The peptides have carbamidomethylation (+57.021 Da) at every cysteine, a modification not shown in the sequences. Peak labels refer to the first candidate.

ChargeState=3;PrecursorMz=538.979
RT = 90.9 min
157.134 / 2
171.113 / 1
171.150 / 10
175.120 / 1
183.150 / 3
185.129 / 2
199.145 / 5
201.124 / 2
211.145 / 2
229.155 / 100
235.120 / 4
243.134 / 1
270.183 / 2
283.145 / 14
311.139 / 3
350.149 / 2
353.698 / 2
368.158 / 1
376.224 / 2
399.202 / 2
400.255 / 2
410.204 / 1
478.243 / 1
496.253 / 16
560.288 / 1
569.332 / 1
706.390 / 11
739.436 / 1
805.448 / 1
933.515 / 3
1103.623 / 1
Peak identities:
mz,ion
496.253,y4
706.390,y6
171.150,a2
199.145,b2
933.515,y9
270.183,b3
350.149,int(PHD)
399.202,y3
353.698,y6^2
478.243,y4-18
1103.623,y11
560.288,int(PLPHD)
739.436,b8
569.332,b6
Rank 1: VVALEGLGAVPLPHDK
Confidence in the match: near certain
PTMs: none; Elemental formula: C74H123N19O21; Bonds covered: 9 of 15; Protein match: Vitellogenin domain-containing protein (A0A8R2R577); Location: 483-498; Precursor neutral mass: 1613.915 Da; Residues the ladder does not order: L4-E5, A9-V10, P11-L12, H14-K16

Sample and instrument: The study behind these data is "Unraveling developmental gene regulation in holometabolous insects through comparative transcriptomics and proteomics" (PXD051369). Derived from Bombyx mori. Proteins were proteolysed with trypsin. Instrument: Orbitrap Exploris 480, HCD.